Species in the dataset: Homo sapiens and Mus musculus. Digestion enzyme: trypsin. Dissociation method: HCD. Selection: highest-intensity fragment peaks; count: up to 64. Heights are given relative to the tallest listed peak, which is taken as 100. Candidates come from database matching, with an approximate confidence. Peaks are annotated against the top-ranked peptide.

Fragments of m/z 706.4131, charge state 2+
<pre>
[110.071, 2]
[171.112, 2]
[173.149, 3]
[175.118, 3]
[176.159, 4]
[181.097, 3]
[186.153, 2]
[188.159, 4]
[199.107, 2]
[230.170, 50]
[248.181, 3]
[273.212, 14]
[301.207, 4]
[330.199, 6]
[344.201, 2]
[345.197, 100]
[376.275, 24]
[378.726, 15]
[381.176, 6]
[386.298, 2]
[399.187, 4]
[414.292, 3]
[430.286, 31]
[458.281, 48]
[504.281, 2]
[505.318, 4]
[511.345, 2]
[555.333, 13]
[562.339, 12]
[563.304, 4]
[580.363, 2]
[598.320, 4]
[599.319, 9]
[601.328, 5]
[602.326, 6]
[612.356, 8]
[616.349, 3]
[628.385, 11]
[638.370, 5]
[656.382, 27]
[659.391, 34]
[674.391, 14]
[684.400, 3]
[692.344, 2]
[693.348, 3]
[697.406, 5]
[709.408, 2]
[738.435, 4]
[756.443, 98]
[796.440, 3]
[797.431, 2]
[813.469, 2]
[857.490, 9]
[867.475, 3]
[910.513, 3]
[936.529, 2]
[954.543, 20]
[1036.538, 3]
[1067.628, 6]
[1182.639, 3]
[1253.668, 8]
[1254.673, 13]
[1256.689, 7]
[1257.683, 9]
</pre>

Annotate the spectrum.
376.275  y1 +K(tmt)
505.318  y2 +E
562.339  y3 +G
659.391  y4 +P
330.199  y4^2+
756.443  y5 +P
378.726  y5^2+
857.490  y6 +T
954.543  y7 +P
1067.628  y8 +L
345.197  b1 +(tmt)-D
458.281  b2 +L
555.333  b3 +P
656.382  b4 +T
738.435  y5-H2O
936.529  y7-H2O
638.370  b4-H2O
430.286  a2
628.385  a4
697.406  p-H2O^2+
171.112  internal PT-CO
181.097  internal PT-H2O
199.107  internal PT
381.176  internal PPGE
230.170  whole tag

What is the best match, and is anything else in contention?
#1 (tmt)-DLPTPPGEK(tmt) | 0.99

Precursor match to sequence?
Computed m/z 706.4135, giving -0.6 ppm error.

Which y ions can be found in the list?
y1, y2, y3, y4, y5, y6, y7 and y8.